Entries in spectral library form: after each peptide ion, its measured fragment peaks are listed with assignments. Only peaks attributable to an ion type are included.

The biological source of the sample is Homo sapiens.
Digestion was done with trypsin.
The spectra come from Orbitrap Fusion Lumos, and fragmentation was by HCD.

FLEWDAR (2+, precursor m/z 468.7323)
'102.055': 2 <immonium E>
'120.081': 63 <immonium F>
'175.119': 10 <y1+>
'215.139': 5 <int. LE-CO>
'233.164': 71 <a2+>
'243.134': 3 <int. LE>
'246.156': 43 <y2+>
'261.159': 17 <b2+>
'361.183': 7 <y3+>
'390.202': 2 <b3+>
'547.261': 31 <y4+>
'658.293': 11 <y5-H2O+>
'676.303': 100 <y5+>
'789.387': 24 <y6+>
How sure: confident

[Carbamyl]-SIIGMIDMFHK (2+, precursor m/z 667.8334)
'129.102': 1 <y1-H2O+>
'147.113': 3 <y1+>
'216.134': 2 <a2+>
'226.118': 50 <b2-H2O+>
'244.129': 15 <b2+>
'266.161': 5 <y2-H2O+>
'284.171': 13 <y2+>
'285.134': 2 <int. FH>
'302.153': 2 <int. IGM>
'329.218': 3 <a3+>
'357.213': 10 <b3+>
'414.234': 15 <b4+>
'431.240': 6 <y3+>
'461.219': 2 <y7++>
'489.730': 6 <y8++>
'545.274': 2 <b5+>
'546.272': 12 <y9++>
'562.280': 9 <y4+>
'602.813': 1 <y10++>
'677.306': 13 <y5+>
'790.390': 17 <y6+>
'921.430': 15 <y7+>
'960.441': 6 <y8-H2O+>
'978.451': 100 <y8+>
'1073.525': 2 <y9-H2O+>
'1091.535': 34 <y9+>
How sure: probable

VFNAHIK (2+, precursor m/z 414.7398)
'110.071': 17 <immonium H>
'120.081': 78 <immonium F>
'129.102': 23 <y1-H2O+>
'130.086': 9 <y1-NH3+>
'147.113': 16 <y1+>
'209.103': 7 <int. AH>
'219.149': 83 <a2+>
'247.144': 12 <b2+>
'251.150': 13 <int. HI>
'260.196': 10 <y2+>
'323.146': 39 <int. NAH>
'365.205': 16 <y6++>
'397.255': 23 <y3+>
'436.230': 21 <int. NAHI>
'468.292': 19 <y4+>
'470.214': 25 <int. FNAH>
'565.308': 13 <y5-NH3+>
'582.335': 94 <y5+>
'729.403': 100 <y6+>
How sure: confident